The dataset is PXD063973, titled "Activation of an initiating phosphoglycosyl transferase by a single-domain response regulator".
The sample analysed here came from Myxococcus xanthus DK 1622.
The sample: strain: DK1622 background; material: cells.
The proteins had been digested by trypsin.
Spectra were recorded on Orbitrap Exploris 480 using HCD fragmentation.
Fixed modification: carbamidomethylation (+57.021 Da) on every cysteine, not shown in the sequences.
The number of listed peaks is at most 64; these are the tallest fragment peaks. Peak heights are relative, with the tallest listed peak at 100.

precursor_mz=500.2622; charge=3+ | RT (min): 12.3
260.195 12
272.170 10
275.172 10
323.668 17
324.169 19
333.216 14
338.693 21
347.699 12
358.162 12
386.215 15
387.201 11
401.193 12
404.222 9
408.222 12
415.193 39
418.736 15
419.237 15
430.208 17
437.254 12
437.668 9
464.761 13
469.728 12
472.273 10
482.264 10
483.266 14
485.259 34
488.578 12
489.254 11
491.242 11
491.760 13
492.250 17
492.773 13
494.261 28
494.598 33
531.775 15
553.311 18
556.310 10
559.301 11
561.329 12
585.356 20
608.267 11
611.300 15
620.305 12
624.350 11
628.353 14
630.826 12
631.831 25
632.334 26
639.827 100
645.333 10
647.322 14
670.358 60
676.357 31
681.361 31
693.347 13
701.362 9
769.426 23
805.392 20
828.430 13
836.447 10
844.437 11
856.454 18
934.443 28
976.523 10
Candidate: HVSIKEEDEATLK (high)
PTMs: none; Chemical formula: C64H107N17O24; Precursor mass error: -1.8 ppm; Share of listed intensity explained: 33%; Cleavages seen: 9 of 12; Species: Myxococcus xanthus; Neutral mass: 1497.765 Da
Labelled peaks: y2 260.195, y5 561.329, y6 676.357, y7 805.392, y8 934.443, y9^2 531.775, y11^2 631.831, y12^2 681.361, b3 324.169, b4 437.254, b6^2 347.699, b8^2 469.728, b11^2 620.305, b4-18 419.237, b6-18^2 338.693, b11-18^2 611.300, precursor-18^3 494.261, precursor-17^3 494.598, y11^2+i 632.334